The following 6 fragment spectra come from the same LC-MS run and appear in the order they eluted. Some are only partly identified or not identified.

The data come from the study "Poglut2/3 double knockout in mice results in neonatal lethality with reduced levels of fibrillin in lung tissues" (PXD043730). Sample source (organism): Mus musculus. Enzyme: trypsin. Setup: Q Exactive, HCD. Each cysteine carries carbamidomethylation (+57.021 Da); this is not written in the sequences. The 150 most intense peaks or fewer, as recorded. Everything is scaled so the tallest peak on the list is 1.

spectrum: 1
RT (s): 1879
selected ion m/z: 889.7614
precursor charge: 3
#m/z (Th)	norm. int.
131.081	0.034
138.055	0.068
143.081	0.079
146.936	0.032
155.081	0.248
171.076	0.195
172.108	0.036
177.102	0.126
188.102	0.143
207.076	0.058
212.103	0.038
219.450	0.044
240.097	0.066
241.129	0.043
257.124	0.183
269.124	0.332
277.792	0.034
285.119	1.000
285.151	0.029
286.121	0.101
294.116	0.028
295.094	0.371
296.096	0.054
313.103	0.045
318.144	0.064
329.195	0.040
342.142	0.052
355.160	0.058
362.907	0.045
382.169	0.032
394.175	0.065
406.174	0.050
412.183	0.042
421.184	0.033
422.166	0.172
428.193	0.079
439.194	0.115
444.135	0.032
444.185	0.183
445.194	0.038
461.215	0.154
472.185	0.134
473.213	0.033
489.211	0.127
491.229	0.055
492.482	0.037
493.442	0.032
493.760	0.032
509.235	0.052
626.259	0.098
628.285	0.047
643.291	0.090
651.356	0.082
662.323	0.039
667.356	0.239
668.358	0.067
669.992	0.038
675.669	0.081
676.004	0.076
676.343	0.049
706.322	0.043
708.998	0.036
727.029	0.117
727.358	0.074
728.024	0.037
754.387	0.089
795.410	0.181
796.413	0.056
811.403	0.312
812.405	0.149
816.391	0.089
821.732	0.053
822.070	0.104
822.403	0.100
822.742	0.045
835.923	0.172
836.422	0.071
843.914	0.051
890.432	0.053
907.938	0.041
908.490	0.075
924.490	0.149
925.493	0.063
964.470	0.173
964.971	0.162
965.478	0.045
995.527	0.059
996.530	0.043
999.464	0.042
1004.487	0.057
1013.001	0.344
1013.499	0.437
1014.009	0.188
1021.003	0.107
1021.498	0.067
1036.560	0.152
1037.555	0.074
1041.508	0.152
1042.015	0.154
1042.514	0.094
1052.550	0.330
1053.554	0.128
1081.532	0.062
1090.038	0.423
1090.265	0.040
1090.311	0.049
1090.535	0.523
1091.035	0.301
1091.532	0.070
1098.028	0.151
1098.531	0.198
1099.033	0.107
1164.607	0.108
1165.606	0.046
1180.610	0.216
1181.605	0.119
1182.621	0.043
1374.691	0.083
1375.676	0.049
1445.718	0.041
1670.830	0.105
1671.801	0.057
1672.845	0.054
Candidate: GFP[Oxidation]GNPGPP[Oxidation]GSPGAAGHQGAIGSP[Oxidation]GPAGPR
ID confidence: moderate, 65%
Observed mass: 2666.262 Da
Assignments:
329.20,y_3 +GPR
667.36,y_7
754.39,y_8 +S
811.40,y_9 +G
924.49,y_10 +I
995.53,y_11 +A
1052.55,y_12 +G
1180.61,y_13 +Q
1374.69,y_15 +GH
1445.72,y_16 +A
1670.83,y_19 +PGA
835.92,y_19++
907.94,y_21++ +GS
964.47,y_22++ +P[Oxidation]
1013.00,y_23++ +P
1041.51,y_24++ +G
1090.04,y_25++ +P
821.73,y_28+++ +P[Oxidation]GN
318.14,b_3 +GFP[Oxidation]
489.21,b_5 +GN
643.29,b_7 +PG
1004.49,y_23-NH3++
1081.53,y_25-NH3++
472.19,b_5-NH3
626.26,b_7-NH3
177.10,a_2
461.22,a_5
257.12,int QGA
269.12,int GNP
285.12,int P[Oxidation]GN
355.16,int PP[Oxidation]GS
412.18,int P[Oxidation]GSPG
439.19,int P[Oxidation]GNPG
509.24,int PGPP[Oxidation]GS
286.12,int P[Oxidation]GN isotope
668.36,y_7 isotope
812.41,y_9 isotope
822.07,y_28+++ isotope
822.40,y_28+++ 2nd isotope
822.74,y_28+++ 3rd isotope
836.42,y_19++ isotope
925.49,y_10 isotope
964.97,y_22++ isotope
965.48,y_22++ 2nd isotope
996.53,y_11 isotope
1013.50,y_23++ isotope
1014.01,y_23++ 2nd isotope
1042.02,y_24++ isotope
1042.51,y_24++ 2nd isotope
1053.55,y_12 isotope
1090.54,y_25++ isotope
1091.04,y_25++ 2nd isotope
1091.53,y_25++ 3rd isotope
1181.61,y_13 isotope

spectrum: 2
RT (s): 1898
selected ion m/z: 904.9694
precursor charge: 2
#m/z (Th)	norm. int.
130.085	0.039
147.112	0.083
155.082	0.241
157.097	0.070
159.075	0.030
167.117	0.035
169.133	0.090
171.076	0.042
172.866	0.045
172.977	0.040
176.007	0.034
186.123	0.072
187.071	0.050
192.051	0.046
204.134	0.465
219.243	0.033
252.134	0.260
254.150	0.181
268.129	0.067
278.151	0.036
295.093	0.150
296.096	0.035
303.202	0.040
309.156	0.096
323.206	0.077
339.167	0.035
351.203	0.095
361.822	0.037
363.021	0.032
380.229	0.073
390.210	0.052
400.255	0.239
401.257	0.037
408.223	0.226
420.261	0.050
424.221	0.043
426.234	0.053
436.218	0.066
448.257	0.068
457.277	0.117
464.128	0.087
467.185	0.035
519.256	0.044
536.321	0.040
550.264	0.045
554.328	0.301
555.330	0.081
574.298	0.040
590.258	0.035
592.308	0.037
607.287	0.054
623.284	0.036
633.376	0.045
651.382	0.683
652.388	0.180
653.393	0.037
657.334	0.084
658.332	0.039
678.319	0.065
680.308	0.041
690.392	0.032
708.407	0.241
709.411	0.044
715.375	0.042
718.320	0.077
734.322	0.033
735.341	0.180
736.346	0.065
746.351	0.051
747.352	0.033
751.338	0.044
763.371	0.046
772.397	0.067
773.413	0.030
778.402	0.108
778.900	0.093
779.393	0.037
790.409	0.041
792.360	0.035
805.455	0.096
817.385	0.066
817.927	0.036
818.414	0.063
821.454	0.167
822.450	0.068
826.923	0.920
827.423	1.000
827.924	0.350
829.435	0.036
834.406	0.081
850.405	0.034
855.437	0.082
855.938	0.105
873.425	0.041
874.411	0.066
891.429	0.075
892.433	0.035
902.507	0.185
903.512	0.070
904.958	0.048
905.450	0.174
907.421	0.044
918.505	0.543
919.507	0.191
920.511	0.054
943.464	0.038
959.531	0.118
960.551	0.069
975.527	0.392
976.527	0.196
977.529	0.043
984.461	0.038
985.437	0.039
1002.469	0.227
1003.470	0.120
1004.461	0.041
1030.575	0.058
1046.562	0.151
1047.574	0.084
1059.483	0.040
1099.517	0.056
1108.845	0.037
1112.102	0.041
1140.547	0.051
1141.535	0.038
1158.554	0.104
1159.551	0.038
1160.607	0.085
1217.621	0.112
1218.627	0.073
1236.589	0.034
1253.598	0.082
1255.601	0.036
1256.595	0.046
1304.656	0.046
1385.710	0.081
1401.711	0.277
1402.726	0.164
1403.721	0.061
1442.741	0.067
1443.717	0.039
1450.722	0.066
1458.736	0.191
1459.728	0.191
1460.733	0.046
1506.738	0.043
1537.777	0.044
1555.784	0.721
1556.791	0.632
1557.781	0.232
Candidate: VGPPGPSGNAGPP[Oxidation]GPPGPVGK
ID confidence: moderate, 70%
Observed mass: 1807.924 Da
Assignments:
147.11,y_1 +K
204.13,y_2 +G
303.20,y_3 +V
400.26,y_4 +P
457.28,y_5 +G
554.33,y_6 +P
651.38,y_7 +P
708.41,y_8 +G
821.45,y_9 +P[Oxidation]
918.51,y_10 +P
975.53,y_11 +G
1046.56,y_12 +A
1160.61,y_13 +N
1217.62,y_14 +G
1304.66,y_15 +S
1401.71,y_16 +P
1458.74,y_17 +G
1555.78,y_18 +P
778.40,y_18++
826.92,y_19++ +P
855.44,y_20++ +G
157.10,b_2 +VG
254.15,b_3 +P
351.20,b_4 +P
408.22,b_5 +G
592.31,b_7 +PS
763.37,b_9 +GN
834.41,b_10 +A
891.43,b_11 +G
1158.55,b_14 +PP[Oxidation]G
1255.60,b_15 +P
1506.74,b_18 +PGP
130.09,y_1-NH3
186.12,y_2-H2O
1537.78,y_18-H2O
817.93,y_19-H2O++
818.41,y_19-NH3++
390.21,b_5-H2O
574.30,b_7-H2O
746.35,b_9-NH3
817.39,b_10-NH3
873.43,b_11-H2O
874.41,b_11-NH3
1140.55,b_14-H2O
1141.54,b_14-NH3
323.21,a_4
380.23,a_5
155.08,int GP
171.08,int P[Oxidation]G
252.13,int GPP
268.13,int GPP[Oxidation]
309.16,int GPPG
339.17,int PGPS
436.22,int PPGPS
448.26,int PPGPV
519.26,int PP[Oxidation]GPPG
401.26,y_4 isotope
555.33,y_6 isotope
652.39,y_7 isotope
653.39,y_7 2nd isotope
709.41,y_8 isotope
747.35,b_9-NH3 isotope
778.90,y_18++ isotope
822.45,y_9 isotope
827.42,y_19++ isotope
827.92,y_19++ 2nd isotope
855.94,y_20++ isotope
892.43,b_11 isotope
919.51,y_10 isotope
920.51,y_10 2nd isotope
976.53,y_11 isotope
977.53,y_11 2nd isotope
1047.57,y_12 isotope
1159.55,b_14 isotope
1218.63,y_14 isotope
1256.60,b_15 isotope
1402.73,y_16 isotope
1403.72,y_16 2nd isotope
1459.73,y_17 isotope
1460.73,y_17 2nd isotope
1556.79,y_18 isotope
1557.78,y_18 2nd isotope

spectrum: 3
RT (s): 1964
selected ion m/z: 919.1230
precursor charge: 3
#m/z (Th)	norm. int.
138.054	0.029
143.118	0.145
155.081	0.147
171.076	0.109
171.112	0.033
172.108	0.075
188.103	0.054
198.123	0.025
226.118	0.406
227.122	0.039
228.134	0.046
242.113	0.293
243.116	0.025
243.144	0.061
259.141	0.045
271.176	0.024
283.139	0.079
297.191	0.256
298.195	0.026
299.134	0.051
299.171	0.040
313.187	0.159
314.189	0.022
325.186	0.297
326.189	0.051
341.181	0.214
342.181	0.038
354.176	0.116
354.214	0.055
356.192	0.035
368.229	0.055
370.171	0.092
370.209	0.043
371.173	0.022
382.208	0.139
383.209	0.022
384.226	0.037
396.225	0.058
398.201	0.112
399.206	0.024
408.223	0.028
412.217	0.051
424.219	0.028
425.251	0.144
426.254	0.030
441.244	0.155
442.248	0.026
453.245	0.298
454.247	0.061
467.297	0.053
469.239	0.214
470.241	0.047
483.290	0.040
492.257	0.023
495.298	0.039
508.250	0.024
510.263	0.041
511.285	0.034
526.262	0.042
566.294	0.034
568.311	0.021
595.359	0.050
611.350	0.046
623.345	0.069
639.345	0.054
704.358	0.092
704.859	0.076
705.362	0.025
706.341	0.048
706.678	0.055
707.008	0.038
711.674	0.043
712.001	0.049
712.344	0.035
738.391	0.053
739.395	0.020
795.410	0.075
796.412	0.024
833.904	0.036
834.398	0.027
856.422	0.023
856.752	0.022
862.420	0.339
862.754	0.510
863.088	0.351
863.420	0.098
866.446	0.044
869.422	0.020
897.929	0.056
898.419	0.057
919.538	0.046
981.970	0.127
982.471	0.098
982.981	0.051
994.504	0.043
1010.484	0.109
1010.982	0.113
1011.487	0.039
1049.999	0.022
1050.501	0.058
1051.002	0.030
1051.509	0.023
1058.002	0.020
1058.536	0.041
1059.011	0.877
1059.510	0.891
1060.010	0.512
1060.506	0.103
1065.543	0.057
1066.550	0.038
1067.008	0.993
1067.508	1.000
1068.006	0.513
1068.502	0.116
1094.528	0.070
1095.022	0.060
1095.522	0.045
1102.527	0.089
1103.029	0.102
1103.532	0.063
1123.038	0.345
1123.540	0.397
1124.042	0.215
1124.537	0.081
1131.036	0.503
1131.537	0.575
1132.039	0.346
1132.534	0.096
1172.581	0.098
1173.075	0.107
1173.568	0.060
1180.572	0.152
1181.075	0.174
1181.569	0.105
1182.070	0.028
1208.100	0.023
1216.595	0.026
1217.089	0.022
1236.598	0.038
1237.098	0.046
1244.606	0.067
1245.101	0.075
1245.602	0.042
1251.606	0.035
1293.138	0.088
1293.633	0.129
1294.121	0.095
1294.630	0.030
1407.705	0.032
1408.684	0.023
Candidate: GIPGAVGAP[Oxidation]GPAGASGDRGEAGAAGPSGPAGPR
ID confidence: very low, 35%
Not ruled out: GIP[Oxidation]GAVGAPGPAGASGDRGEAGAAGPSGPAGPR - very low, 20%
These differ only in where the modification sits.
Observed mass: 2754.347 Da
Assignments (top candidate):
738.39,y_8
795.41,y_9 +G
866.45,y_10 +A
469.24,y_11++ +A
994.50,y_12 +G
1065.54,y_13 +A
1251.61,y_15 +GE
1407.71,y_16 +R
704.36,y_16++
833.90,y_19++ +SGD
869.42,y_20++ +A
897.93,y_21++ +G
981.97,y_23++ +PA
1010.48,y_24++ +G
1067.01,y_25++ +P[Oxidation]
1102.53,y_26++ +A
1131.04,y_27++ +G
1180.57,y_28++ +V
1244.61,y_30++ +GA
1293.14,y_31++ +P
862.42,y_31+++
171.11,b_2 +GI
325.19,b_4 +PG
396.23,b_5 +A
495.30,b_6 +V
623.35,b_8 +GA
1058.00,b_26++
143.12,a_2
297.19,a_4
368.23,a_5
467.30,a_6
595.36,a_8
226.12,int PGA
228.13,int GAV
242.11,int GAP[Oxidation]
283.14,int GPAG
299.13,int GAP[Oxidation]G
299.17,int AVGA
341.18,int VGAP[Oxidation]
382.21,int PGAVG
453.25,int PGAVGA
227.12,int PGA isotope
243.12,int GAP[Oxidation] isotope
298.20,a_4 isotope
326.19,b_4 isotope
342.18,int VGAP[Oxidation] isotope
383.21,int PGAVG isotope
454.25,int PGAVGA isotope
704.86,y_16++ isotope
705.36,y_16++ 2nd isotope
739.40,y_8 isotope
796.41,y_9 isotope
834.40,y_19++ isotope
862.75,y_31+++ isotope
863.09,y_31+++ 2nd isotope
863.42,y_31+++ 3rd isotope
982.47,y_23++ isotope
982.98,y_23++ 2nd isotope
1010.98,y_24++ isotope
1011.49,y_24++ 2nd isotope
1066.55,y_13 isotope
1067.51,y_25++ isotope
1068.01,y_25++ 2nd isotope
1068.50,y_25++ 3rd isotope
1103.03,y_26++ isotope
1103.53,y_26++ 2nd isotope
1131.54,y_27++ isotope
1132.04,y_27++ 2nd isotope
1132.53,y_27++ 3rd isotope
1181.08,y_28++ isotope
1181.57,y_28++ 2nd isotope
1182.07,y_28++ 3rd isotope
1245.10,y_30++ isotope
1245.60,y_30++ 2nd isotope
1293.63,y_31++ isotope

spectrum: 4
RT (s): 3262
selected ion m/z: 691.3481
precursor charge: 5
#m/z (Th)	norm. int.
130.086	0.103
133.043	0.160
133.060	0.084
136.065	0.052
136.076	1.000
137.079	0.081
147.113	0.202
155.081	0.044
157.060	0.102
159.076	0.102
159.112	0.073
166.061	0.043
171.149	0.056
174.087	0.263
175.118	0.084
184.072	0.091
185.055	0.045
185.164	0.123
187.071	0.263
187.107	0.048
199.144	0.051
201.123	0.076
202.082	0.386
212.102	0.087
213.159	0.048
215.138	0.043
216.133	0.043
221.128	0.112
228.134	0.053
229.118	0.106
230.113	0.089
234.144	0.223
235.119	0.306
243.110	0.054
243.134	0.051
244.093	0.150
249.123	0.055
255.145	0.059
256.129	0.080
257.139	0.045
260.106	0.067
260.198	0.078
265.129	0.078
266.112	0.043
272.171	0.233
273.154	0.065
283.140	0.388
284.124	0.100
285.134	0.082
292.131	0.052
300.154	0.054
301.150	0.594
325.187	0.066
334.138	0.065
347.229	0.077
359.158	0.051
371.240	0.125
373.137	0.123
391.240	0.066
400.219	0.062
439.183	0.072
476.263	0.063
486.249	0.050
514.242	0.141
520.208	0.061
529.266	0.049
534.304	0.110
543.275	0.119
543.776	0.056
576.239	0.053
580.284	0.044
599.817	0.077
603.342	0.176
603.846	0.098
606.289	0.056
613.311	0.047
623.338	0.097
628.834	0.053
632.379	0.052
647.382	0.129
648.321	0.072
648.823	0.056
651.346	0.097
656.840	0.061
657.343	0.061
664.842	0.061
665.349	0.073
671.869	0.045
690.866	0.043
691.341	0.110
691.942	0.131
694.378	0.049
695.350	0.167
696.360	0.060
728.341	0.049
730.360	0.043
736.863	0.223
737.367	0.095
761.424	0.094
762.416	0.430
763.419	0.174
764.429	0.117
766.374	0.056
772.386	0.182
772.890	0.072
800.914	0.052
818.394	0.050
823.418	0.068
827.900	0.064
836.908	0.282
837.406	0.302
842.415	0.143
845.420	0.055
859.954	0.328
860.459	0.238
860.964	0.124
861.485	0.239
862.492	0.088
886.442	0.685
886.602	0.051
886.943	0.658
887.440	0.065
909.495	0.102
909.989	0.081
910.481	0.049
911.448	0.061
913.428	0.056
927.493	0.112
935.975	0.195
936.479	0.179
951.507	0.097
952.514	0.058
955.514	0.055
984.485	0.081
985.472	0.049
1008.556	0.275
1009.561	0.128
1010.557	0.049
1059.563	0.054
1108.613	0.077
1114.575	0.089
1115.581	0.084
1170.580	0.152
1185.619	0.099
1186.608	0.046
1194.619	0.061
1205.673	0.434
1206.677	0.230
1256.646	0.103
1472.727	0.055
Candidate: HPPEN[Deamidated]GKPNILNCYVTQFHPPHIEIQMLK
ID confidence: high, 90%
Error: -3.7 ppm
Cleavages seen: 16 of 28
Observed mass: 3451.704 Da
Residues whose order the peaks leave open: H1-P2, P3-N5, G6-I10, T16-F18, P21-I23, I25-Q26
Assignments:
147.11,y_1 +K
260.20,y_2 +L
391.24,y_3 +M
632.38,y_5 +IQ
761.42,y_6 +E
1108.61,y_9 +PHI
1205.67,y_10 +P
603.34,y_10++
671.87,y_11++ +H
859.95,y_14++ +TQF
909.50,y_15++ +V
235.12,b_2 +HP
576.24,b_5 +PEN[Deamidated]
543.28,b_10++
599.82,b_11++ +L
400.22,b_11+++
656.84,b_12++ +N
1472.73,b_13 +C
736.86,b_13++
818.39,b_14++ +Y
130.09,y_1-NH3
800.91,y_13-NH3++
648.32,b_12-NH3++
728.34,b_13-NH3++
301.15,int N[Deamidated]GK
325.19,int PNI
439.18,int PPEN[Deamidated]
514.24,int TQFH
133.04,Imm-C(cam)
136.08,Imm-Y
137.08,Imm-Y isotope
543.78,b_10++ isotope
603.85,y_10++ isotope
648.82,b_12-NH3++ isotope
657.34,b_12++ isotope
737.37,b_13++ isotope
860.46,y_14++ isotope
860.96,y_14++ 2nd isotope
909.99,y_15++ isotope
1206.68,y_10 isotope

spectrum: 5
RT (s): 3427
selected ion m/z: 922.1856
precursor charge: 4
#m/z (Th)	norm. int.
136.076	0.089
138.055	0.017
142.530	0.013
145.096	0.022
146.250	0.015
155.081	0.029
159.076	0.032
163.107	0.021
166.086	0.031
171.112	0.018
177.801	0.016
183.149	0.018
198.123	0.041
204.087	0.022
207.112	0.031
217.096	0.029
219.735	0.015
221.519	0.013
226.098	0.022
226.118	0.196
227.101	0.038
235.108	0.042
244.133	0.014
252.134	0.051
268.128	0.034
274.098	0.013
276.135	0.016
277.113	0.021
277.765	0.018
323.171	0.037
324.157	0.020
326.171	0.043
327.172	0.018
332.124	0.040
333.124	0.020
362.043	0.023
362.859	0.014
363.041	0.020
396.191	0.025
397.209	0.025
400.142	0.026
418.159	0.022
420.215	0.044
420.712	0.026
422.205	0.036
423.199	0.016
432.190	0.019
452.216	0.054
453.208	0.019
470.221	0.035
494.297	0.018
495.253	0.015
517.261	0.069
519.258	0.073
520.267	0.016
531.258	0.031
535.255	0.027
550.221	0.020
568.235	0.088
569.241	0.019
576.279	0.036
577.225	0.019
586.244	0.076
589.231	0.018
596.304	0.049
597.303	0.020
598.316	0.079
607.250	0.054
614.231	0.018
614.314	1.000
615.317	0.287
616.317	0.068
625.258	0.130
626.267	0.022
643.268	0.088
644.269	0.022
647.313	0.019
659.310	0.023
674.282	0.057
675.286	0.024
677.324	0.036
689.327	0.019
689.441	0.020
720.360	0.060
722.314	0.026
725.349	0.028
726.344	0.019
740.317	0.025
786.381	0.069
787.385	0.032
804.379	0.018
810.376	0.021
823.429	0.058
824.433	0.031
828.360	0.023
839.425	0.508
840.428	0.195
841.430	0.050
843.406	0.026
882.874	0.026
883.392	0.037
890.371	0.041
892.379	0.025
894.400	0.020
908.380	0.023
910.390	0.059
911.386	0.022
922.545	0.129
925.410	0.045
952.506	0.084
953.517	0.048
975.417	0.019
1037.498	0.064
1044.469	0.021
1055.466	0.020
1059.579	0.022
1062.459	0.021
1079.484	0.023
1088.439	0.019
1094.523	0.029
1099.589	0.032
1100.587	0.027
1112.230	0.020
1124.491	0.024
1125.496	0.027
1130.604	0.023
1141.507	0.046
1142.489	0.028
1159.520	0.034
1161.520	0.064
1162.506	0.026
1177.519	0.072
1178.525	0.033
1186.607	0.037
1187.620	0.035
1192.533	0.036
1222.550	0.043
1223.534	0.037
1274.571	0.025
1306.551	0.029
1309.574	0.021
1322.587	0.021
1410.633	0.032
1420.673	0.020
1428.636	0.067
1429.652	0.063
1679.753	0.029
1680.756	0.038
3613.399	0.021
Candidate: TGDSGPAGPP[Oxidation]GPP[Oxidation]GPPGPPGPPSGGYDFSFLPQPP[Oxidation]QEK
ID confidence: very low, 30%
Not ruled out: TGDSGPAGPP[Oxidation]GPPGPP[Oxidation]GPPGPPSGGYDFSFLPQPP[Oxidation]QEK - very low, 10%
These differ only in where the modification sits.
Observed mass: 3684.713 Da
Assignments (top candidate):
517.26,y_4
614.31,y_5 +P
839.43,y_7 +PQ
420.22,y_7++
952.51,y_8 +L
1099.59,y_9 +F
1186.61,y_10 +S
159.08,b_2 +TG
418.16,b_5 +DSG
586.24,b_7 +PA
643.27,b_8 +G
740.32,b_9 +P
910.39,b_11 +P[Oxidation]G
1177.52,b_14 +PP[Oxidation]G
1274.57,b_15 +P
1428.64,b_17 +PG
1679.75,b_20 +PPG
596.30,y_5-H2O
725.35,y_6-NH3
400.14,b_5-H2O
568.24,b_7-H2O
625.26,b_8-H2O
722.31,b_9-H2O
892.38,b_11-H2O
1410.63,b_17-H2O
155.08,int GP
198.12,int PQ-CO
207.11,int FS-CO
217.10,int FS-H2O
226.12,int PQ
235.11,int FS
252.13,int GPP
268.13,int GPP[Oxidation]
323.17,int PQP
422.21,int P[Oxidation]GPPG
519.26,int PP[Oxidation]GPPG
535.26,int PP[Oxidation]GPP[Oxidation]G
577.23,int PSGGYD
136.08,Imm-Y
569.24,b_7-H2O isotope
597.30,y_5-H2O isotope
615.32,y_5 isotope
616.32,y_5 2nd isotope
644.27,b_8 isotope
840.43,y_7 isotope
841.43,y_7 2nd isotope
911.39,b_11 isotope
953.52,y_8 isotope
1100.59,y_9 isotope
1178.53,b_14 isotope
1187.62,y_10 isotope
1429.65,b_17 isotope
1680.76,b_20 isotope

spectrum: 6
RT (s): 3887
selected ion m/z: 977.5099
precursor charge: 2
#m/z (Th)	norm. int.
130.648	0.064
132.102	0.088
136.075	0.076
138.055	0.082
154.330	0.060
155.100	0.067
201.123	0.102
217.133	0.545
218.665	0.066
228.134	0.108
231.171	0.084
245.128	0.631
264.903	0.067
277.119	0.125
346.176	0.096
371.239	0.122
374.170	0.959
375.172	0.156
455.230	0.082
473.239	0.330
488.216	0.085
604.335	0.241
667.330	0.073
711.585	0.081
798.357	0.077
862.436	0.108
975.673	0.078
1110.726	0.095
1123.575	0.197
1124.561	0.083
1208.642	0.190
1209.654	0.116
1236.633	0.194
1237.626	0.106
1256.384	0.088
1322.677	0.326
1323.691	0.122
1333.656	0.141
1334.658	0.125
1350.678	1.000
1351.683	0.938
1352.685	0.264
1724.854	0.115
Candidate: LTRPGSSYFNLNPFEVL
ID confidence: high, 90%
Error: +2.9 ppm
Cleavages seen: 6 of 16
Observed mass: 1953.005 Da
Specificity: one end was not made by the enzyme
Residues whose order the peaks leave open: L1-R3, P4-Y8, F9-L11, P13-E15
Assignments:
132.10,y_1 +L
231.17,y_2 +V
604.34,y_5 +PFE
371.24,b_3 +LTR
862.44,b_8
1236.63,b_11 +FNL
1350.68,b_12 +N
1333.66,b_12-NH3
667.33,b_12-NH3++
1208.64,a_11
1322.68,a_12
374.17,int PFE
473.24,int PFEV
488.22,int NPFE
136.08,Imm-Y
375.17,int PFE isotope
1209.65,a_11 isotope
1237.63,b_11 isotope
1323.69,a_12 isotope
1334.66,b_12-NH3 isotope
1351.68,b_12 isotope
1352.69,b_12 2nd isotope